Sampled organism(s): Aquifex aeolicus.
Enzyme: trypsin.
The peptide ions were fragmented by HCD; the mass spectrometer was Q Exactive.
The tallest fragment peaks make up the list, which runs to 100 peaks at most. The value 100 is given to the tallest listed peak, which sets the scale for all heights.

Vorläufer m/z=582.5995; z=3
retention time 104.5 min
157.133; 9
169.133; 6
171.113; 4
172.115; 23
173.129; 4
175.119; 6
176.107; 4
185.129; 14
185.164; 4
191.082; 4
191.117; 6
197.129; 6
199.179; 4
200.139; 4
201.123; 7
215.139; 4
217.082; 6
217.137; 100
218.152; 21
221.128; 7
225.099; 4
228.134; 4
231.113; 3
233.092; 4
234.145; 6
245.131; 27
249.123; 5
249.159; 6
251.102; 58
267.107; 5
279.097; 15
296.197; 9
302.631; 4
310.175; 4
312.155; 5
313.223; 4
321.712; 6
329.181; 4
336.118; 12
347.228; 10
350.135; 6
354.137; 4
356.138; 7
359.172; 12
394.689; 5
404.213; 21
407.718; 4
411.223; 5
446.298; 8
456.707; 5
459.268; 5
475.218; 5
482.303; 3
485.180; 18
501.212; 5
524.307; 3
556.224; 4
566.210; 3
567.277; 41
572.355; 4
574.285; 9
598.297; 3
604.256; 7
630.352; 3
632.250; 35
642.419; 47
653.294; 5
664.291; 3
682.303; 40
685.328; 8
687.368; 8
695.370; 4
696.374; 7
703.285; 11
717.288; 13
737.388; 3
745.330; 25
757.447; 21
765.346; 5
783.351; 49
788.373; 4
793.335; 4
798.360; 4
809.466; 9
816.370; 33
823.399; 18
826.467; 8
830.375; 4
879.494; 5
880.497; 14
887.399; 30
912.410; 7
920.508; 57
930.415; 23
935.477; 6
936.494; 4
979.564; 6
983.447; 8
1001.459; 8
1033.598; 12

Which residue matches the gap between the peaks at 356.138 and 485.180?
Here the gap is 129.042, a match for glutamate (E) with its residue mass of 129.043.

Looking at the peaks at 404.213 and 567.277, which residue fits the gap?
The gap comes to 163.064. The residue that fits is tyrosine (Y), residue mass 163.063.

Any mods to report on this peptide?
No, none.

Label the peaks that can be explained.
- 191.082: a2
- 200.139: y2-H2O
- 201.123: y2-NH3
- 218.152: y2
- 329.181: y3-H2O
- 350.135: int. YGE
- 356.138: b3
- 404.213: y4
- 456.707: y8-H2O++
- 485.180: b4
- 501.212: int. SHEF
- 567.277: y5
- 604.256: a5
- 632.250: b5
- 664.291: y6-H2O
- 682.303: y6
- 745.330: b6
- 765.346: y7-H2O
- 783.351: y7
- 788.373: a7
- 798.360: b7-H2O
- 816.370: b7
- 912.410: y8-H2O
- 930.415: y8
- 983.447: y9-H2O
- 1001.459: y9

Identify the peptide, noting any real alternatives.
1. MSHEFIAFTDYGEAK, probability 99%
Likely also present: DYGLMEM[+15.9949]YK, charge 2, m/z 583.25; its peaks: b2 279.097, y2 310.175, b3 336.118, y5 717.288, y6 830.375, y7 887.399